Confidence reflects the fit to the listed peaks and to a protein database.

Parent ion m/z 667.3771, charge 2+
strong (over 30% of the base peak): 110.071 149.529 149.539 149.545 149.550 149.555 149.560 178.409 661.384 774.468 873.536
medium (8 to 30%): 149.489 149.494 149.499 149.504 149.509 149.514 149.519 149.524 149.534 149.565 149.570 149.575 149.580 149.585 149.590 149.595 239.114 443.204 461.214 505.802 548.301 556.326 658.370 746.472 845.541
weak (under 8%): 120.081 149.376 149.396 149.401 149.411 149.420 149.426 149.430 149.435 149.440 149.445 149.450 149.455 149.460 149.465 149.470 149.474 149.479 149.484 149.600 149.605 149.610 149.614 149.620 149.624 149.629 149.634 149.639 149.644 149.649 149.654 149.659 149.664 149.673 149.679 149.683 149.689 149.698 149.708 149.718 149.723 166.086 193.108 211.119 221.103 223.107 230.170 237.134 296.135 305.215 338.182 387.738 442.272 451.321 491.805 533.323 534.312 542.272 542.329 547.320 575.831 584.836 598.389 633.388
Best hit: [+304.2071]-GGELLVHTGF
Reliability: firm, 99%
Mods: a TMTpro tag on the N-terminus
Calculated mass: 1332.7362 Da
Error: +2.6 ppm
Matched intensity: 36%
Cleavages seen: 7 of 9
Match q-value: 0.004
Protein: Type-1 angiotensin II receptor-associated protein (AGTRAP, Q6RW13)
Specificity: one end was not made by the enzyme
Explained peaks:
- imm(H), 110.071
- imm(F), 120.081
- y1, 166.086
- y2, 223.107
- internal HTG, 296.135
- intact tag, 305.215
- internal VHT, 338.182
- y4-H2O, 443.204
- y4, 461.214
- b7²⁺, 505.802
- y5-H2O, 542.272
- b8-H2O²⁺, 547.320
- b3, 548.301
- b8²⁺, 556.326
- b9-H2O²⁺, 575.831
- b9²⁺, 584.836
- a4, 633.388
- precursor-H2O²⁺, 658.370
- b4, 661.384
- a5, 746.472
- b5, 774.468
- a6, 845.541
- b6, 873.536

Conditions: The sample was obtained from Homo sapiens. Sample details: strain: HCT116; material: cell lysate; extract: soluble fraction after 48-58 °C heat gradient; multiplexed treatments: water control, O-acetyl-ADP-ribose, ADP-ribose, nicotinamide, NAD, AMP (1 mM each). Proteins were digested with trypsin. Mass spectrometer: Orbitrap Fusion Lumos. Fragmentation method: HCD.